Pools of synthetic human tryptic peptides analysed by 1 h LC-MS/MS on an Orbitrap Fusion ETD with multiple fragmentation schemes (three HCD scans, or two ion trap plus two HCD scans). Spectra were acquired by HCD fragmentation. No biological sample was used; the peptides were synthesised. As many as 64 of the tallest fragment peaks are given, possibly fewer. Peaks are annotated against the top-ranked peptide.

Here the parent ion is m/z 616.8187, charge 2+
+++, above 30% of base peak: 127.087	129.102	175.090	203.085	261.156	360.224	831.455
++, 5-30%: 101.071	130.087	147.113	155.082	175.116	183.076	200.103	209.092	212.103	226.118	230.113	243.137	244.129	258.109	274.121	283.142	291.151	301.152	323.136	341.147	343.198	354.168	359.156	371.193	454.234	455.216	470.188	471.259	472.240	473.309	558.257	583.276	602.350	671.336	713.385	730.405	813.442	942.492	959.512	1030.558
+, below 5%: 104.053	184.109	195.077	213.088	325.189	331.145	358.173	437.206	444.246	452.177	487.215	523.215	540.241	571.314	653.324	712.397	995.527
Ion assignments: 175.09 [a2], 203.09 [b2], 261.16 [y2], 831.46 [y7], 129.10 [y1-H2O], 360.22 [y3], 473.31 [y4], 359.16 [int TQE], 1030.56 [y9], 147.11 [y1], 200.10 [int AQ], 230.11 [int QT], 472.24 [int TQEL], 602.35 [y5], 244.13 [y2-NH3], 130.09 [y1-NH3], 942.49 [y8-NH3], 730.41 [y6], 274.12 [b3], 713.39 [y6-NH3], 258.11 [int QE], 371.19 [int QEL], 341.15 [int TQE-H2O], 101.07 [immonium Q], 212.10 [int QT-H2O], 471.26 [y8-H2O 2+], 959.51 [y8], 283.14 [int AQT-H2O], 813.44 [y7-H2O], 301.15 [int AQT], 343.20 [y3-NH3], 712.40 [y6-H2O], 331.15 [int MAQ], 358.17 [int QTQ], 104.05 [immonium M], 487.22 [int QTQE]
Putative peptide: AMAQTQELVNK
Confidence: 99%
Molecular formula: C51H89N15O18S
Mass error: -0.2 ppm
Explained intensity: 71%
Bond coverage: 9 of 10
Neutral mass: 1231.623 Da